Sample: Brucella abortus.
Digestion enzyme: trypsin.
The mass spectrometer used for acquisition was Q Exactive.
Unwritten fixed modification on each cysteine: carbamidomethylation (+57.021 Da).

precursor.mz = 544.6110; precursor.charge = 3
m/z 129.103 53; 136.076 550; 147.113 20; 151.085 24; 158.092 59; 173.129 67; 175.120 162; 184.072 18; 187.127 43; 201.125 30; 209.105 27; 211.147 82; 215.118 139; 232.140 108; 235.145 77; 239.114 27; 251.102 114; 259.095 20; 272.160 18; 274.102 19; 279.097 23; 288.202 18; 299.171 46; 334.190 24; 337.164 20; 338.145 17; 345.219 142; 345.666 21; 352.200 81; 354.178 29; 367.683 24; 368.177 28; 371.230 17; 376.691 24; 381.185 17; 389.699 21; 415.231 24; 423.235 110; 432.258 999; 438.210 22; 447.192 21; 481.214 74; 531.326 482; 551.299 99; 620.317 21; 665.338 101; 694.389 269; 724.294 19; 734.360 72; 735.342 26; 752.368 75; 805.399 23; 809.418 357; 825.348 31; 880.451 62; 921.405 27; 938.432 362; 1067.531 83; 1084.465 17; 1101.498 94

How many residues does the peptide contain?
15 residues.

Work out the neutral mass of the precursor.
Using (m/z − 1.00728) × 3, the mass is 1630.811 Da.

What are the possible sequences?
1. ITHAQNSADYVSIGR (0.99)

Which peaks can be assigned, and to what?
136.076 Y immonium
158.092 y1-NH3
173.129 SI-CO internal
175.120 y1
201.125 SI internal
209.105 HA internal
215.118 y2-NH3
232.140 y2
239.114 TH internal
251.102 DY-CO internal
274.102 SAD internal
279.097 DY internal
334.190 b3-H2O
337.164 HAQ internal
345.219 y3
352.200 b3
367.683 b7-H2O++
368.177 b7-NH3++
376.691 b7++
415.231 y4-NH3
423.235 b4
432.258 y4
438.210 THAQ internal
531.326 y5
551.299 b5
665.338 b6
694.389 y6
734.360 b7-H2O
735.342 b7-NH3
752.368 b7
805.399 b8-H2O
809.418 y7
880.451 y8
921.405 b9-NH3
938.432 b9
1084.465 b10-NH3
1101.498 b10

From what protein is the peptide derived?
Formyltetrahydrofolate deformylase (purU, Q579C8), residues 238 to 252.

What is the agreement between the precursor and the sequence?
Theoretical m/z = 544.6094, thus error = +3.0 ppm.